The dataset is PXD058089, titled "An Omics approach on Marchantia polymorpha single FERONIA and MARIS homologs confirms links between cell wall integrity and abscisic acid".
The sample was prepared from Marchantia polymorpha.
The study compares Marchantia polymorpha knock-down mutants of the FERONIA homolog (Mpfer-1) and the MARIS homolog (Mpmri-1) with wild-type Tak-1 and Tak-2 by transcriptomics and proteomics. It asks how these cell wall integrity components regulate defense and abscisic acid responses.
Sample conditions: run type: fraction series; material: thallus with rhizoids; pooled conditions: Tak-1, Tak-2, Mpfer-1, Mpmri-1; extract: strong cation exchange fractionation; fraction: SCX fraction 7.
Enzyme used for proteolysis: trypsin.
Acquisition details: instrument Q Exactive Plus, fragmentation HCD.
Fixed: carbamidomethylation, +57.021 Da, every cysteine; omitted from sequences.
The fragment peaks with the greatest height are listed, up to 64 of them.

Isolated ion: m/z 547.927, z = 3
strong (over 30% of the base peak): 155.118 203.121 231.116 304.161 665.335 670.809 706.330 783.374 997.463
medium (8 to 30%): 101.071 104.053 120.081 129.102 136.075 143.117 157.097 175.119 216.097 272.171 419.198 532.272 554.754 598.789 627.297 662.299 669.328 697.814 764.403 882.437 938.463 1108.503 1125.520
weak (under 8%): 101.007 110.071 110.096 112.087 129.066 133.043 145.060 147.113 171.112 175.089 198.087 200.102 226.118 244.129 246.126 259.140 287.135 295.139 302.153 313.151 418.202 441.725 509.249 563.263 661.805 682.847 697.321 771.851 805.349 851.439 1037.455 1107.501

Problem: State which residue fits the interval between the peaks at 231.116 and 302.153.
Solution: Gap of 71.037 observed, consistent with residue mass 71.037 for alanine (A).

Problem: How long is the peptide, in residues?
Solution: Peptide length = 15 residues.

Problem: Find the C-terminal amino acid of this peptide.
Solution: Arginine, symbol R.

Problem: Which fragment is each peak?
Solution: [(101.071, "imm Q"), (104.053, "imm M"), (110.071, "imm H"), (112.087, "imm R-NH3"), (129.066, "internal GA"), (145.060, "internal SG"), (175.119, "y1"), (198.087, "internal ASG-H2O"), (200.102, "internal AQ"), (203.121, "a2"), (216.097, "internal ASG"), (231.116, "b2"), (287.135, "y2-NH3"), (302.153, "b3"), (304.161, "y2"), (441.725, "y7²⁺"), (532.272, "y4"), (554.754, "y9-NH3²⁺"), (563.263, "y9²⁺"), (598.789, "y10²⁺"), (627.297, "y11²⁺"), (661.805, "y12-H2O²⁺"), (662.299, "y12-NH3²⁺"), (669.328, "y5"), (670.809, "y12²⁺"), (697.321, "y13-H2O²⁺"), (697.814, "y13-NH3²⁺"), (706.330, "y13²⁺"), (771.851, "y14²⁺"), (783.374, "y6"), (882.437, "y7"), (997.463, "y8"), (1107.501, "y9-H2O"), (1108.503, "y9-NH3"), (1125.520, "y9")]

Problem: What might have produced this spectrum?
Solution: VMASGAQDVNHLDER (very strong, 99%)

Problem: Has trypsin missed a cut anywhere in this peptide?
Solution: No missed cleavages.

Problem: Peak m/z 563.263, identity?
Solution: m/z 563.263 is assigned as y9²⁺, that is, the last 9 residues (QDVNHLDER), charge 2+.

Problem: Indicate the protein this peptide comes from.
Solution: Gfo/Idh/MocA-like oxidoreductase N-terminal domain-containing protein (AXG93_673s1390, A0A176WKX9), residues 228 to 242.

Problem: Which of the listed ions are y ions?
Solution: y1, y2, y4, y5, y6, y7, y8, y9, y10, y11, y12, y13 and y14.